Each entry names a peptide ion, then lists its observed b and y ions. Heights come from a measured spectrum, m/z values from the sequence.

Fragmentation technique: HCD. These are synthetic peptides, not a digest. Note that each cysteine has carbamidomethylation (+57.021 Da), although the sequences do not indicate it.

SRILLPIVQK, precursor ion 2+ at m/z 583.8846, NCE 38
147.113 250 y1
244.140 60 b2
275.171 140 y2
292.200 40 b5 2+
340.726 350 b6 2+
357.224 40 b3
374.240 130 y3
470.309 170 b4
487.324 10 y4
583.393 989 b5
680.445 90 b6
697.461 20 y6
793.529 999 b7
892.598 420 b8
923.629 20 y8
1020.656 110 b9

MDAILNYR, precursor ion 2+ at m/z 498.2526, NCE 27
175.119 40 y1
247.075 589 b2
318.112 639 b3
338.182 50 y2
339.700 10 y5 2+
431.196 70 b4
452.225 260 y3
565.309 999 y4
678.393 330 y5
749.430 589 y6
864.457 470 y7

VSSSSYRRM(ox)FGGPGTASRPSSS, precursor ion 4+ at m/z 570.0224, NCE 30
106.050 180 y1
187.108 160 b2
193.082 70 y2
274.140 30 b3
377.167 30 y4
533.268 110 y5
620.300 460 y6
634.308 150 b18 3+
666.312 200 b12 2+
668.650 70 y19 3+
691.337 280 y7
695.669 130 b20 3+
697.661 999 y20 3+
724.680 170 b21 3+
726.671 729 y21 3+
743.349 330 b14 2+
792.385 40 y8
793.873 190 b15 2+
829.391 50 b16 2+
849.406 70 y9

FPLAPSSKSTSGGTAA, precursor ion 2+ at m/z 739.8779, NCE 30
161.092 120 y2
245.128 490 b2
262.140 30 y3
319.161 10 y4
358.213 450 b3
376.183 20 y5
429.250 799 b4
463.215 30 y6
525.757 90 y12 2+
561.275 40 y13 2+
564.262 20 y7
609.312 10 b13 2+
613.334 40 b6
659.836 50 b14 2+
666.344 140 y15 2+
695.354 60 b15 2+
700.366 20 b7
779.389 30 y9
828.461 20 b8
866.421 40 y10
953.453 50 y11
1016.541 20 b10
1050.506 999 y12
1121.543 240 y13
1217.616 40 b13
1234.627 120 y14
1318.664 20 b14
1331.680 10 y15

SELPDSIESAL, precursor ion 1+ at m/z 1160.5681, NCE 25
217.082 20 b2
330.166 80 b3
427.219 20 b4
532.298 30 y5
542.246 440 b5
619.330 40 y6
629.278 330 b6
742.362 420 b7
831.409 999 y8
871.404 360 b8
944.494 280 y9
958.436 230 b9
1029.474 619 b10

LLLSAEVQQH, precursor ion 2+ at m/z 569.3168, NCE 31
156.077 150 y1
227.175 999 b2
284.135 160 y2
340.259 80 b3
412.194 220 y3
456.233 40 y8 2+
511.262 230 y4
640.305 200 y5
711.342 350 y6
798.374 849 y7
911.458 789 y8
1024.542 80 y9

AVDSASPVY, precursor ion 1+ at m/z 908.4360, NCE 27
171.113 10 b2
281.150 40 y2
286.140 40 b3
373.172 70 b4
378.202 999 y3
444.209 100 b5
465.234 410 y4
531.241 320 b6
536.271 20 y5
623.304 10 y6
628.294 80 b7
727.362 140 b8
738.330 20 y7

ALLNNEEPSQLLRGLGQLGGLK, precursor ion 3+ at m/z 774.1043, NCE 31
147.113 40 y1
185.128 360 b2
260.197 20 y2
298.213 90 b3
317.218 30 y3
374.240 70 y4
412.255 30 b4
487.324 30 y5
499.809 20 y10 2+
526.298 30 b5
556.351 30 y11 2+
612.893 30 y12 2+
655.341 20 b6
672.404 60 y7
676.922 20 y13 2+
720.438 40 y14 2+
768.965 999 y15 2+
833.486 470 y16 2+
842.509 30 y9
898.007 310 y17 2+
955.029 400 y18 2+
998.611 20 y10
1012.050 539 y19 2+
1031.058 20 b20 2+
1068.592 220 y20 2+
1111.695 10 y11
1536.922 40 y15

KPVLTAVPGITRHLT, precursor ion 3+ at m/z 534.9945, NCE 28
120.066 30 y1
226.155 20 b2
233.150 30 y2
314.182 20 y5 2+
325.223 20 b3
355.234 10 b7 2+
370.724 20 y6 2+
438.307 20 b4
447.761 999 y8 2+
497.296 30 y9 2+
526.310 20 y4
539.355 30 b5
583.338 20 y11 2+
610.392 360 b6
617.388 20 b12 2+
627.357 100 y5
639.880 40 y12 2+
685.917 170 b13 2+
689.414 20 y13 2+
709.461 370 b7
737.941 90 y14 2+
740.441 30 y6
742.459 20 b14 2+
797.463 100 y7
863.535 30 b9
894.516 350 y8
993.584 10 y9

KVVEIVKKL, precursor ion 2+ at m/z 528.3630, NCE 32
132.102 129 y1
228.171 516 b2
260.197 805 y2
327.239 161 b3
388.292 451 y3
414.781 64 y7 2+
462.816 548 b8 2+
487.360 226 y4
569.366 451 b5
600.444 193 y5
668.434 354 b6
729.487 290 y6
796.529 451 b7
828.555 999 y7
927.624 451 y8

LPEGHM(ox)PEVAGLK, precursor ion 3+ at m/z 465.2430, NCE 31
147.113 276 y1
211.144 53 b2
260.197 64 y2
267.637 21 b5 2+
317.218 138 y3
341.155 32 b6 2+
357.213 276 y7 2+
388.255 181 y4
397.208 21 b4
430.731 85 y8 2+
487.324 202 y5
499.260 138 y9 2+
527.771 266 y10 2+
534.267 85 b5
567.766 11 b11 2+
592.292 255 y11 2+
616.366 85 y6
640.819 999 y12 2+
681.302 21 b6
713.419 946 y7
860.455 149 y8
997.514 21 y9
1054.535 53 y10
1134.525 53 b11